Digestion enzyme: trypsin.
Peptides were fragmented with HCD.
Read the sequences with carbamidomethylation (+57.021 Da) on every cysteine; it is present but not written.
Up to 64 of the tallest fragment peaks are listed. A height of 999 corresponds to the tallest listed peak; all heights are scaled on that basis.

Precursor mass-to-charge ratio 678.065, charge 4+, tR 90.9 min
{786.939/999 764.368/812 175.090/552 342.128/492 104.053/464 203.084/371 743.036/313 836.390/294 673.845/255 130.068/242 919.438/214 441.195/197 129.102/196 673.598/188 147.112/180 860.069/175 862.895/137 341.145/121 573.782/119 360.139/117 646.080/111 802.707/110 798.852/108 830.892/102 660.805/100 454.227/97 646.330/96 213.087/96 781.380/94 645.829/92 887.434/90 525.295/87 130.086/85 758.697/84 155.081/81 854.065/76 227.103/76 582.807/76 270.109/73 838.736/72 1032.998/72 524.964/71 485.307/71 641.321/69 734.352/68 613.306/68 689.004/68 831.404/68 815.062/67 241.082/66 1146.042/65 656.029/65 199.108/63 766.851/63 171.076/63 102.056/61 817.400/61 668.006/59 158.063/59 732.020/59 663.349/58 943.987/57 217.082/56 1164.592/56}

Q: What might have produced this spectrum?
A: MATDPENIIKEM[Oxidation]PVCRQTGNTCK
Posterior probability: 99%

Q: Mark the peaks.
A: [(102.056, "immonium E"), (104.053, "immonium M"), (129.102, "y1-H2O"), (130.086, "y1-NH3"), (147.112, "y1"), (175.090, "a2"), (199.108, "int PE-CO"), (203.084, "b2"), (213.087, "int DP"), (217.082, "int TD"), (227.103, "int PE"), (341.145, "int PEN"), (342.128, "int DPE"), (454.227, "int PENI"), (641.321, "int PVCRQ"), (660.805, "y11²⁺"), (689.004, "y17³⁺"), (732.020, "y18³⁺"), (764.368, "y19³⁺"), (766.851, "y13-CH4SO²⁺"), (798.852, "y13²⁺"), (802.707, "y20³⁺"), (830.892, "y14-CH4SO²⁺"), (836.390, "y21³⁺"), (860.069, "y22³⁺"), (862.895, "y14²⁺"), (887.434, "y15-CH4SO²⁺"), (919.438, "y15²⁺"), (1032.998, "y17²⁺"), (1146.042, "y19²⁺")]

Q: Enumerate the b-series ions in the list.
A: b2.